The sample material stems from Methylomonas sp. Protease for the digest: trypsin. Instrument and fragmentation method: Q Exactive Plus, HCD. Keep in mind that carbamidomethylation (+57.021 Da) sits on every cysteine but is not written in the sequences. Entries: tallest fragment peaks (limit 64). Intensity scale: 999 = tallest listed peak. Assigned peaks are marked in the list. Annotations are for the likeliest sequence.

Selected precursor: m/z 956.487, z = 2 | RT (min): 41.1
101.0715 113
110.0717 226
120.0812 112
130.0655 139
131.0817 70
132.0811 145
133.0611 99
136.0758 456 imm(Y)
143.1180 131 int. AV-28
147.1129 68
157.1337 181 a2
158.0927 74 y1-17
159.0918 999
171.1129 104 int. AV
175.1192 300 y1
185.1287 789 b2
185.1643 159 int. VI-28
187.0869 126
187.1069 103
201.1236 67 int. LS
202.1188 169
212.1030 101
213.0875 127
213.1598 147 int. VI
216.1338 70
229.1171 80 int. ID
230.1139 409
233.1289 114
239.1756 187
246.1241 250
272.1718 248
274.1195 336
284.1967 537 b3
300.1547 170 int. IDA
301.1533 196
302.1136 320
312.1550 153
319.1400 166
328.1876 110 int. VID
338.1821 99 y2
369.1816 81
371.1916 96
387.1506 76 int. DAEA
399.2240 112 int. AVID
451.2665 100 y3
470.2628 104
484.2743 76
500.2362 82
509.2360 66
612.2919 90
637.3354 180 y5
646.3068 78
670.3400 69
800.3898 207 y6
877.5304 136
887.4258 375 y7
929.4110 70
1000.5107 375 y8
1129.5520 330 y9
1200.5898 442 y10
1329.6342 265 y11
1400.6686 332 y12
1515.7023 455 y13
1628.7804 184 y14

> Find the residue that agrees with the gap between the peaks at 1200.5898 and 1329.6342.
The two peaks differ by 129.0444; this matches glutamate (E), residue mass 129.0426.

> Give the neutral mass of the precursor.
First m/z − 1.00728, then × 2: 1910.959 Da.

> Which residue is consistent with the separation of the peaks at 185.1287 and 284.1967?
The residue mass of valine (V) is 99.0684, which matches the gap of 99.0680.

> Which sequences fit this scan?
IAVIDAEAELSYGELYR
Chance of being right: 99%